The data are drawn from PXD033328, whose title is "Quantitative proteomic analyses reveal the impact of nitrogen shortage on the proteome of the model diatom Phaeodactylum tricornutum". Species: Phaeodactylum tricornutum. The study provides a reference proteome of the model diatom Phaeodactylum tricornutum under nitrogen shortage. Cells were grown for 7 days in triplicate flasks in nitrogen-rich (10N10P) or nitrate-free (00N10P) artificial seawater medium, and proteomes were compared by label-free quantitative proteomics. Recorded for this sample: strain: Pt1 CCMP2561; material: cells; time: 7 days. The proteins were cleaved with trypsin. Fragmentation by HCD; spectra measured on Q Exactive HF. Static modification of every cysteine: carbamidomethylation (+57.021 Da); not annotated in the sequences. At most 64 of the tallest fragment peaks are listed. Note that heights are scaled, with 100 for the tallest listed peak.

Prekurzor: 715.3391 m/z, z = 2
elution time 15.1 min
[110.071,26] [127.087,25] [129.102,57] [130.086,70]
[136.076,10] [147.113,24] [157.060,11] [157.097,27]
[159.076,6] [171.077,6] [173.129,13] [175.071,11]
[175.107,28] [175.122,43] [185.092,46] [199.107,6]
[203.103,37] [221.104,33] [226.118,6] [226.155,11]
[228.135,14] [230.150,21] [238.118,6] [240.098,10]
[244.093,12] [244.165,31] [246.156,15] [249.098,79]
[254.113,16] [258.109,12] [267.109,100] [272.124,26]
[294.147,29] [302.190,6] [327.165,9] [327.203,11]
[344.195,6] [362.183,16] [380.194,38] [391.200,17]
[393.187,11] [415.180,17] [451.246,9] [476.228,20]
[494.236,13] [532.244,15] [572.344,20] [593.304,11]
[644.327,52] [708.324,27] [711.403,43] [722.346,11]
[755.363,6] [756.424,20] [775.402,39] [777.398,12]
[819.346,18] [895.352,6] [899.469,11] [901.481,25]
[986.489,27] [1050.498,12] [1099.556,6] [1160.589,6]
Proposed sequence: EHLNVEPTTDM[+15.9949]K
Match confidence: 90%
Modified residues: oxidation on M11 | Chemical formula: C59H96N16O23S | Precursor error: +5.7 ppm | Explained intensity: 45% | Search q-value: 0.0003 | Protein match: Uncharacterized protein (PTTT1_LOCUS21643, A0A8J9TC87) | Organism: Phaeodactylum tricornutum | Order not fixed by the main ion series: E1-H2, P7-D10
Ion assignments:
b2	267.109
b2-H2O	249.098
y1-NH3	130.086
y1-H2O	129.102
y6-CH4SO	644.327
b3	380.194
y2	294.147
y6	708.324
imm(H)	110.071
y1	147.113
y2-CH4SO	230.150
b4-H2O	476.228
int(PTTD)	415.180
b3-H2O	362.183
b4	494.236
int(LNV)	327.203
b5	593.304
b6	722.346
y10-CH4SO	1099.556